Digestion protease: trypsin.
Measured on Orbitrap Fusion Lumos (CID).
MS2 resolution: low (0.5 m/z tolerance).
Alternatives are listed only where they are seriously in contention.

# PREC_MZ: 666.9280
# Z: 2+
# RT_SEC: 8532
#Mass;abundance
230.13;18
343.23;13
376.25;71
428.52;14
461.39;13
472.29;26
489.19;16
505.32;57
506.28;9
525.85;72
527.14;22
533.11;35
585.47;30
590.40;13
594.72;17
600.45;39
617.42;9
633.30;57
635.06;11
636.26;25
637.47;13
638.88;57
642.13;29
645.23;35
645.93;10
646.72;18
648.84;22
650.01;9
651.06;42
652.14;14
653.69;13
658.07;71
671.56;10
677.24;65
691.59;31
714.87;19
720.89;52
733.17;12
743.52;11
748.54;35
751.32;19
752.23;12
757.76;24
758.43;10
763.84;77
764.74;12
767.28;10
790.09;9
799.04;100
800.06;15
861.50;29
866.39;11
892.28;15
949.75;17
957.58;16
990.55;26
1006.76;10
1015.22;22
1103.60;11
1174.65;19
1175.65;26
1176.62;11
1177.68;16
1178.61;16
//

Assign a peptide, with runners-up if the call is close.
[+229.1629]-LELGTTLK[+229.1629] - 0.99

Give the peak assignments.
y(1) +K[+229.1629] 376.25
y(2) +L 489.19
y(3) +T 590.40
y(4) +T 691.59
y(5) +G 748.54
y(6) +L 861.50
y(7) +E 990.55
b(1) +[+229.1629]-L 343.23
b(2) +E 472.29
b(3) +L 585.47
b(5) +GT 743.52
b(7) +TL 957.58
prec-H2O(2+) 658.07

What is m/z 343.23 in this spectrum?
Peak m/z 343.23 -> b(1): the first residue (L), charge 1+.

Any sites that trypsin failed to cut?
No missed sites.